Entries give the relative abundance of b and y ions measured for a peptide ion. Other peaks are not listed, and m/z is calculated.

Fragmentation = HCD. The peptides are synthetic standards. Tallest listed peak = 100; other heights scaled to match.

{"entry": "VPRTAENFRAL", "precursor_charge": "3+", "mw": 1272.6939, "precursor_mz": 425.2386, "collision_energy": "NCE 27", "peaks": [[132.10, 4, "y1"], [197.13, 1, "b2"], [327.68, 1, "b6^2+"], [359.24, 2, "y3"], [506.31, 5, "y4"], [525.31, 3, "b5"], [539.29, 5, "y9^2+"], [571.81, 1, "b10^2+"], [587.82, 100, "y10^2+"], [620.35, 9, "y5"], [654.36, 4, "b6"], [749.39, 1, "y6"], [768.40, 1, "b7"]]}

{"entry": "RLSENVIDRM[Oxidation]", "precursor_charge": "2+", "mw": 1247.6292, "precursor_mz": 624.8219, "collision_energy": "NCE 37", "peaks": [[166.05, 19, "y1"], [270.19, 5, "b2"], [300.66, 2, "b5^2+"], [322.15, 20, "y2"], [350.19, 2, "b6^2+"], [357.22, 3, "b3"], [437.18, 1, "y3"], [486.27, 25, "b4"], [542.30, 43, "b9^2+"], [600.31, 39, "b5"], [699.38, 69, "b6"], [763.38, 3, "y6"], [812.46, 29, "b7"], [927.49, 100, "b8"], [979.45, 4, "y8"], [1083.59, 3, "b9"], [1092.54, 4, "y9"]]}

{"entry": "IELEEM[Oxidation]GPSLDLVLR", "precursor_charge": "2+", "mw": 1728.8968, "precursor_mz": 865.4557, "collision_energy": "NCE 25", "peaks": [[175.12, 18, "y1"], [243.13, 68, "b2"], [288.20, 34, "y2"], [356.22, 24, "b3"], [387.27, 17, "y3"], [485.26, 23, "b4"], [500.36, 17, "y4"], [558.81, 6, "y10^2+"], [614.30, 16, "b5"], [615.38, 26, "y5"], [623.33, 12, "y11^2+"], [687.85, 10, "y12^2+"], [728.47, 8, "y6"], [744.39, 70, "y13^2+"], [761.34, 24, "b6"], [808.91, 9, "y14^2+"], [815.50, 3, "y7"], [818.36, 15, "b7"], [912.55, 58, "y8"], [969.57, 100, "y9"], [1002.44, 2, "b9"], [1115.53, 4, "b10"], [1116.61, 43, "y10"], [1230.56, 4, "b11"], [1245.65, 37, "y11"], [1343.64, 3, "b12"], [1374.69, 20, "y12"], [1442.71, 5, "b13"], [1487.78, 9, "y13"], [1555.79, 2, "b14"]]}

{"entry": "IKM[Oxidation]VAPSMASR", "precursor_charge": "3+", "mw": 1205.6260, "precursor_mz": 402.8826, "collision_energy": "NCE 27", "peaks": [[167.10, 2, "y3^2+"], [175.12, 16, "y1"], [232.62, 3, "y4^2+"], [242.19, 7, "b2"], [244.65, 3, "b4^2+"], [262.15, 15, "y2"], [280.17, 5, "b5^2+"], [324.66, 49, "y6^2+"], [328.69, 2, "b6^2+"], [333.19, 63, "y3"], [372.21, 2, "b7^2+"], [389.22, 5, "b3"], [464.23, 55, "y4"], [488.29, 16, "b4"], [547.28, 7, "y10^2+"], [551.26, 79, "y5"], [559.33, 25, "b5"], [648.31, 100, "y6"], [719.35, 3, "y7"], [743.41, 9, "b7"], [818.42, 1, "y8"], [874.45, 1, "b8"]]}

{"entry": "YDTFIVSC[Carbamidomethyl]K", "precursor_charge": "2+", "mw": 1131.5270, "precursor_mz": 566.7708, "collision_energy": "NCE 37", "peaks": [[147.11, 15, "y1"], [279.10, 58, "b2"], [307.14, 53, "y2"], [380.15, 16, "b3"], [394.18, 100, "y3"], [493.24, 68, "y4"], [527.21, 1, "b4"], [606.33, 45, "y5"], [753.40, 19, "y6"], [854.44, 18, "y7"], [969.47, 11, "y8"]]}

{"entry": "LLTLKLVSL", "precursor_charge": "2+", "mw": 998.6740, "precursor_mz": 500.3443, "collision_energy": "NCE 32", "peaks": [[132.10, 46, "y1"], [219.13, 79, "y2"], [227.18, 74, "b2"], [318.20, 3, "y3"], [328.22, 20, "b3"], [431.29, 4, "y4"], [434.80, 14, "b8^2+"], [441.31, 4, "b4"], [559.38, 45, "y5"], [569.40, 20, "b5"], [672.47, 24, "y6"], [682.49, 22, "b6"], [773.51, 100, "y7"], [781.55, 17, "b7"], [868.59, 14, "b8"], [886.60, 13, "y8"]]}